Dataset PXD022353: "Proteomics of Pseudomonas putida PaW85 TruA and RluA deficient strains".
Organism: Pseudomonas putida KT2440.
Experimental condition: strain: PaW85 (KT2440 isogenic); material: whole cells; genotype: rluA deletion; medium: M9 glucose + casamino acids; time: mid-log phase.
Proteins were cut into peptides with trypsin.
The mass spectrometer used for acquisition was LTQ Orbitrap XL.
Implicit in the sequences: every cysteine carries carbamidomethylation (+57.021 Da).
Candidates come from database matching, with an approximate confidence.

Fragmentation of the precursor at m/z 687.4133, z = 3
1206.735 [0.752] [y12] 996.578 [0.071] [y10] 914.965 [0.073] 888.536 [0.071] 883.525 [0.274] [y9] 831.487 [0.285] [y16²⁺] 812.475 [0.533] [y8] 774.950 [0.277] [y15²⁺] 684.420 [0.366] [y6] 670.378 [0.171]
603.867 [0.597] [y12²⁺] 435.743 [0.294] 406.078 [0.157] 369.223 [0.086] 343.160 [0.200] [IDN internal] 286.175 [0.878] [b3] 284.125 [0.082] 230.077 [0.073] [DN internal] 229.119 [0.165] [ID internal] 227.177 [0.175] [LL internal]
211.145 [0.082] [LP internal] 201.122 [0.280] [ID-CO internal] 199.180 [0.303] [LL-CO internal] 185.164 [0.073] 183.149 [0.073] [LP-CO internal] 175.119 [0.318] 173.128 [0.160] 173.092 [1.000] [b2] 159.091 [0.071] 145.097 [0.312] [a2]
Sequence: TALLIDNLPLLAGAPNGIRK (prob. 90%)
Modified residues: none | Elemental formula: C93H162N26O26 | Mass error: +1.3 ppm | Bonds covered: 9 of 19 | Protein match: Type I restriction-modification system, S subunit (hsdS, Q88DS7) | Organism: Pseudomonas putida | Measured neutral mass: 2059.218 Da